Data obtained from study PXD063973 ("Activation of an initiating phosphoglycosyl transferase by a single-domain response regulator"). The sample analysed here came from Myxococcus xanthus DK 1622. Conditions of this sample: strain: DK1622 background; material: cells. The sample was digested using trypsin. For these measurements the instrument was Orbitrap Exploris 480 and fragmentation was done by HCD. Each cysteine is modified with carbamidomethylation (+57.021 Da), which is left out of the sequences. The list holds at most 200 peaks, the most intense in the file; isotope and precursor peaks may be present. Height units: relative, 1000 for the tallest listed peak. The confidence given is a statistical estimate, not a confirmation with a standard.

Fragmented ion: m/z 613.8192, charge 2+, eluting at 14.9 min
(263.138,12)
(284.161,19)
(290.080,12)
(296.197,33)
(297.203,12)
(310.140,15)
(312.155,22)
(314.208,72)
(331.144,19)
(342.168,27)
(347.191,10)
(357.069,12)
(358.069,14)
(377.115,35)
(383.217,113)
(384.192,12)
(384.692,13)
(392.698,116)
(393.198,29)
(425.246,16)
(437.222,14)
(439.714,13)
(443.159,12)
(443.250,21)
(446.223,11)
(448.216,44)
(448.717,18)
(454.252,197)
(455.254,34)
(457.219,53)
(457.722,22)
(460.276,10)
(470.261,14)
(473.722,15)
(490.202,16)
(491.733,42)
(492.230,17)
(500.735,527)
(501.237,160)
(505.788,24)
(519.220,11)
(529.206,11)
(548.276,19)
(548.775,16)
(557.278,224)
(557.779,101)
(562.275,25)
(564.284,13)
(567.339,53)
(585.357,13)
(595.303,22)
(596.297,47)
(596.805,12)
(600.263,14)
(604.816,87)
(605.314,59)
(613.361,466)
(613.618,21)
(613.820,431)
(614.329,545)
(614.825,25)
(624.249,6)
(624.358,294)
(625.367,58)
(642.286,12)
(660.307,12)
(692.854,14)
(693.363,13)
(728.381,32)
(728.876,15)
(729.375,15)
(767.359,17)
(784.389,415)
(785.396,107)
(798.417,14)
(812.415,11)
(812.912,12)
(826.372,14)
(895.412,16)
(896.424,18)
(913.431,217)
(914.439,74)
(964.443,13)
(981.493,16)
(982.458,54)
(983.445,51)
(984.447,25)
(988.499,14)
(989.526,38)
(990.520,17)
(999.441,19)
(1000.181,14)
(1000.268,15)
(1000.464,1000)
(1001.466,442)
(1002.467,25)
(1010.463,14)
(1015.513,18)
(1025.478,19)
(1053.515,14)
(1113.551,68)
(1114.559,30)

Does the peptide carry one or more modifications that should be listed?
None to report.

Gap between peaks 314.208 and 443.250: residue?
The interval measures 129.042 and matches glutamate (E), residue mass 129.043.

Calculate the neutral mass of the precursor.
Neutral mass: 1225.624 Da; formula: (m/z − 1.00728) × 2.

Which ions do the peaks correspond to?
int. EC: 290.08
b3-H2O: 296.20
b3-H2O iso1: 297.20
b3: 314.21
int. CGL: 331.14
int. SEC: 377.12
y3: 383.22
y7²⁺: 392.70
y7²⁺ iso1: 393.20
y4-NH3: 437.22
b4: 443.25
y8-H2O²⁺: 448.22
y8-H2O²⁺ iso1: 448.72
y4: 454.25
y4 iso1: 455.25
y8²⁺: 457.22
y8²⁺ iso1: 457.72
y9-H2O²⁺: 491.73
y9-H2O²⁺ iso1: 492.23
y9²⁺: 500.74
y9²⁺ iso1: 501.24
y10-H2O²⁺: 548.28
y10-H2O²⁺ iso1: 548.78
y10²⁺: 557.28
y10²⁺ iso1: 557.78
y5: 567.34
parent-H2O²⁺: 604.82
parent-H2O²⁺ iso1: 605.31
parent²⁺: 613.82
y6: 624.36
y6 iso1: 625.37
b6-H2O: 642.29
b6: 660.31
y7-NH3: 767.36
y7: 784.39
y7 iso1: 785.40
y8: 913.43
y8 iso1: 914.44
y9-H2O: 982.46
y9-NH3: 983.45
y9-NH3 iso1: 984.45
y9: 1000.46
y9 iso1: 1001.47
y9 iso2: 1002.47
y10: 1113.55
y10 iso1: 1114.56

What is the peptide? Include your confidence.
LLSECGLAHAR
Reliability: 0.99
Competing matches: none

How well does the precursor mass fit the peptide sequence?
The theoretical value, m/z 613.8191, yields a relative error of +0.1 ppm.

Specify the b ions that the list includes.
b3, b4 and b6.

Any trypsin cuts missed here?
Zero.